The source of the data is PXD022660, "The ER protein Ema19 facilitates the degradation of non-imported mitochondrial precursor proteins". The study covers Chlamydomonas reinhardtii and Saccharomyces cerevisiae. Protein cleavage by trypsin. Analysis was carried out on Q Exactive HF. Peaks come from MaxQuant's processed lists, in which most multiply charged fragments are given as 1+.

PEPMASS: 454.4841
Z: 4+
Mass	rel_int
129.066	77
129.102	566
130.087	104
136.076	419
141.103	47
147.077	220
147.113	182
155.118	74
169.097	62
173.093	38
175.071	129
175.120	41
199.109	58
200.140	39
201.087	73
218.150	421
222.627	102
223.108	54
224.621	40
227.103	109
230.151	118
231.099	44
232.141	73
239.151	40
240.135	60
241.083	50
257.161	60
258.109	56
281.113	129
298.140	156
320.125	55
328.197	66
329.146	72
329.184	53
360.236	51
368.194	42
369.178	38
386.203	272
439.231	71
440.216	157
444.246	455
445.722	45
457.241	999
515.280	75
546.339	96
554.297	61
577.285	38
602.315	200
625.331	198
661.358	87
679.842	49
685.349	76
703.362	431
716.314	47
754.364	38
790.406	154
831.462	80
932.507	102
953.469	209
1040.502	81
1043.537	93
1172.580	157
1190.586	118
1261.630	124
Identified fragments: 147.113 [y1], 218.150 [y2], 444.246 [y4], 222.627 [y4 2+], 515.280 [y5], 602.315 [y6], 703.362 [y7], 831.462 [y8], 932.507 [y9], 1190.586 [y11], 1261.630 [y12], 679.842 [y13 2+], 257.161 [b2], 386.203 [b3], 457.241 [b4], 554.297 [b5], 625.331 [b6], 754.364 [b7], 129.102 [y1-H2O], 130.087 [y1-NH3], 200.140 [y2-H2O], 329.184 [y3-H2O], 685.349 [y7-H2O], 1043.537 [y10-H2O], 1172.580 [y11-H2O], 239.151 [b2-H2O], 240.135 [b2-NH3], 368.194 [b3-H2O], 369.178 [b3-NH3], 439.231 [b4-H2O], 440.216 [b4-NH3], 141.103 [internal AP-CO], 169.097 [internal AP], 173.093 [internal EA-CO], 199.109 [internal PE-CO], 201.087 [internal EA], 227.103 [internal PE], 230.151 [internal TK], 231.099 [internal ET], 258.109 [internal QE], 298.140 [internal EAP], 329.146 [internal QEA]
Possible identities:
* KQEAPAEETKTSAPEAK (confidence 0.99)
Elemental formula: C76H127N21O30 | Error: +0.8 ppm | Explained intensity: 74% | Bond coverage: 14 of 16 | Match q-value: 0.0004 | Organism: Saccharomyces cerevisiae | Measured neutral mass: 1813.907 Da